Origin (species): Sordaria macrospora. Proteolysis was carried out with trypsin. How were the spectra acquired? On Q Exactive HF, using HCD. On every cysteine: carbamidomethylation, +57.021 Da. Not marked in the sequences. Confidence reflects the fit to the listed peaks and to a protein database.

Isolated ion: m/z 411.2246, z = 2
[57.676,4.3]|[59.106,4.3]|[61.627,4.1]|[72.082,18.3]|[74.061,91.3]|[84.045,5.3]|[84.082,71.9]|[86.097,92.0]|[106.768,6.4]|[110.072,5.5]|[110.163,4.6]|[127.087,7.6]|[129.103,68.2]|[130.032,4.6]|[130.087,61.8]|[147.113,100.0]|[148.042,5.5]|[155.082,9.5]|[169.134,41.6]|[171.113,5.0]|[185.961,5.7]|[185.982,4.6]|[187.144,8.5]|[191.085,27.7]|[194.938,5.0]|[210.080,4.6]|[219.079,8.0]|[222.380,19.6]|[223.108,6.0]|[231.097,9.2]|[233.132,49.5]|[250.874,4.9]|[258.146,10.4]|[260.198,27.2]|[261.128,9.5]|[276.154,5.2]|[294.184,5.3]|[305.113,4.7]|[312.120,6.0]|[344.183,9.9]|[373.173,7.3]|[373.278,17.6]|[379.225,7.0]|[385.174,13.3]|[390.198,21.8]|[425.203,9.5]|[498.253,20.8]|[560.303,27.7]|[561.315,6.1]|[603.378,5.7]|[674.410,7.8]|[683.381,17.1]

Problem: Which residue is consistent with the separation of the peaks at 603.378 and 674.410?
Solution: A gap of 71.032 fits alanine (A), residue mass 71.037.

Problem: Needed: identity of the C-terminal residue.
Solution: Lysine [K].

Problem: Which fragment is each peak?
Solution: 147.113 y1 +K, 260.198 y2 +L, 373.278 y3 +L, 603.378 y5 +TE, 674.410 y6 +A, 219.079 b2 +M[Oxidation]A, 129.103 y1-H2O, 130.087 y1-NH3, 155.082 b2-CH4SO, 385.174 b4-CH4SO, 191.085 a2, 379.225 precursor-CH4SO++, 344.183 int. TEL, 74.061 imm T, 84.045 imm E-H2O, 84.082 imm K-NH3, 86.097 imm L/I

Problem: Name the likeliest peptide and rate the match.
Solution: M[Oxidation]ATELLK
Match confidence: almost certain, 99%

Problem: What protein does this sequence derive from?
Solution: Phosphoglucomutase (SMACR_04221, A0A8S8ZTC5), residues 534 to 540.

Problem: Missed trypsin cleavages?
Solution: None present.

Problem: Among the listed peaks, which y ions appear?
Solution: y1, y2, y3, y5 and y6.